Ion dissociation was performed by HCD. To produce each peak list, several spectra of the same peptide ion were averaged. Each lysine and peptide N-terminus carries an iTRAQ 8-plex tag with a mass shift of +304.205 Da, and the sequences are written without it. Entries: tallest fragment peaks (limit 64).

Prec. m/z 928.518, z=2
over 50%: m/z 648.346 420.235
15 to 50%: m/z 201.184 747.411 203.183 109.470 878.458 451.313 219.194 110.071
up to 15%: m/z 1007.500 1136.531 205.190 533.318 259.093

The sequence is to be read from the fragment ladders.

The neutral mass is 1855.021 Da for the 2+ precursor at m/z 928.518.

b ions: N-terminus first, starting mass one proton (1.007):
b1 420.235: +419.228 = D with the terminal +304.21
b2 533.318: +113.083 = L/I
b3 648.346: +115.028 = D
b4 747.411: +99.065 = V
b5 878.458: +131.047 = M
b6 1007.500: +129.042 = E
b7 1136.531: +129.031 = E
MH+ minus water minus the last b ion: 701.49 = unidentified residues

Combined: DLDVMEE[701.49]. These steps give only the mass of each gap. Leu and Ile weigh the same, so both are written L.

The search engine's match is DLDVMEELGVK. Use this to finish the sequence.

Gap 701.49 -> LGVK(itraq8) (701.474)
Peptide mass: 1855.022 Da (calculated).

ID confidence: 0.99
What each peak is:
  648.346 b3
  420.235 b1
  747.411 b4
  878.458 b5
  451.313 y1
  1007.500 b6
  1136.531 b7
  533.318 b2
  259.093 int. EE